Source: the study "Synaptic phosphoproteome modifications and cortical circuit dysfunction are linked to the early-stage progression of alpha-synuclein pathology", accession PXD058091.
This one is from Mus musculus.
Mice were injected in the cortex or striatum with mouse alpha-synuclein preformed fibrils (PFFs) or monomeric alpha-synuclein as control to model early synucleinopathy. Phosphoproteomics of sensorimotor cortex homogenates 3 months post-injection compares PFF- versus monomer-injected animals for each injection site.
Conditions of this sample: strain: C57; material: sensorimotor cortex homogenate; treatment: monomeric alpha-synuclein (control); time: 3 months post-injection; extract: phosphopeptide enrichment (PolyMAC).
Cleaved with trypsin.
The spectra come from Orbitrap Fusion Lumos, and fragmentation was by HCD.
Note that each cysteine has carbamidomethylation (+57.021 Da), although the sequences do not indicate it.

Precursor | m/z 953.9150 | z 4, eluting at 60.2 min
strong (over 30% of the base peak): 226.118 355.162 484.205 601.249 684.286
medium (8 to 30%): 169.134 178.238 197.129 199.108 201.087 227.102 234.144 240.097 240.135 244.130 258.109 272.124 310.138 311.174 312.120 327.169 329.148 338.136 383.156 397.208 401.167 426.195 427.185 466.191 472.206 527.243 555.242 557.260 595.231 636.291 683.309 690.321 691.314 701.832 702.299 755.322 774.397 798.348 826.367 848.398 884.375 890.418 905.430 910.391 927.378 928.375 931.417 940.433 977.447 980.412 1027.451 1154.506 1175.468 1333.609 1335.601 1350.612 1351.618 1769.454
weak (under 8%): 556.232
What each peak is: 1351.618 = y12+ isotope | 1350.612 = y12+ | 683.309 = y6+ | 928.375 = y8+ isotope | 927.378 = y8+ | 690.321 = b6-H3PO4+ | 1154.506 = y10+ | 234.144 = y2+ | 980.412 = b17-H2O++ | 848.398 = b8-H3PO4+ | 977.447 = b9-H3PO4+ | 940.433 = b17-H3PO4++ | 397.208 = y3+ | 1333.609 = y12-NH3+ | 199.108 = y3++
Sequence: RYVSS(+79.97)DGTEKEEVTMQGMPQEPVNIEDGDNYSK
Assignment confidence: 0.35
Could also be: RYVS(+79.97)SDGTEKEEVTMQGMPQEPVNIEDGDNYSK - 0.35; RYVSSDGTEKEEVT(+79.97)MQGMPQEPVNIEDGDNYSK - 0.15; something else - 0.15
The peaks do not settle the modification site.
From protein: Ankyrin-2 (Ank2, Q8C8R3) | Measured neutral mass: 3811.631 Da